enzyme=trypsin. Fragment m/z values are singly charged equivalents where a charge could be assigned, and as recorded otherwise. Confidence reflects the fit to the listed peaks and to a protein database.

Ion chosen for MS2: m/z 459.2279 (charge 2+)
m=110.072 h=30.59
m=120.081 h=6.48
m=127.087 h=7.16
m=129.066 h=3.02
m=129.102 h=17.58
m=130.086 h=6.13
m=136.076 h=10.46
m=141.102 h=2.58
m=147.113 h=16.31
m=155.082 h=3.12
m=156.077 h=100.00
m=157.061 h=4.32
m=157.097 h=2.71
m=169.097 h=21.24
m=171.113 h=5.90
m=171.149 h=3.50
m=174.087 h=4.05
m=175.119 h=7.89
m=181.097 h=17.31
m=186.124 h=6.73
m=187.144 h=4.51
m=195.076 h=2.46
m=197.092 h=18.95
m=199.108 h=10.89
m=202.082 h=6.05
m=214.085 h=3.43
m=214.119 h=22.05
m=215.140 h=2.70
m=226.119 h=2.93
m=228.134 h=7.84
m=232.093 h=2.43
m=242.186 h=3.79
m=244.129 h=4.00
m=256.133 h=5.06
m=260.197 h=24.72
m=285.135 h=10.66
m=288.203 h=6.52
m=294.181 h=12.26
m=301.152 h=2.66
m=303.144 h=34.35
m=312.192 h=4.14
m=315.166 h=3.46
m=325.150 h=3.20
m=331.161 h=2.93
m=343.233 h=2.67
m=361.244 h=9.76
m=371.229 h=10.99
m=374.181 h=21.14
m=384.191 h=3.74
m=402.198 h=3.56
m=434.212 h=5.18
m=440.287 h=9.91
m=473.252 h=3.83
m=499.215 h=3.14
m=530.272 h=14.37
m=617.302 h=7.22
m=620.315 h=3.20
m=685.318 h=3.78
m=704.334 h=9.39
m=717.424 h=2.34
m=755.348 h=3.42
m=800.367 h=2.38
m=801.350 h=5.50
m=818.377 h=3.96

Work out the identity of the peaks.
156.08 (y1 +H), 303.14 (y2 +F), 374.18 (y3 +A), 473.25 (y4 +V), 530.27 (y5 +G), 617.30 (y6 +S), 704.33 (y7 +S), 818.38 (y8 +N), 214.12 (b2 +VN), 301.15 (b3 +S), 285.14 (y2-H2O), 800.37 (y8-H2O), 801.35 (y8-NH3), 197.09 (b2-NH3), 186.12 (a2), 129.10 (internal-GV-CO), 157.10 (internal-GV), 171.11 (internal-VA), 174.09 (internal-NS-CO), 202.08 (internal-NS), 226.12 (internal-SGV-H2O), 228.13 (internal-GVA), 232.09 (internal-SSG), 244.13 (internal-SGV), 315.17 (internal-SGVA), 331.16 (internal-SSGV), 110.07 (H immonium), 120.08 (F immonium)

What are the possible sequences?
VNSSGVAFH - firm

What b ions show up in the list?
b2 and b3.

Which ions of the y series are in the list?
y1, y2, y3, y4, y5, y6, y7 and y8.

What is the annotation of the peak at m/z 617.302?
m/z 617.302: y6, the last 6 residues (SGVAFH), charge 1+.

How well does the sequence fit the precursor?
The mass error is +1.1 ppm, as the calculated m/z is 459.2274.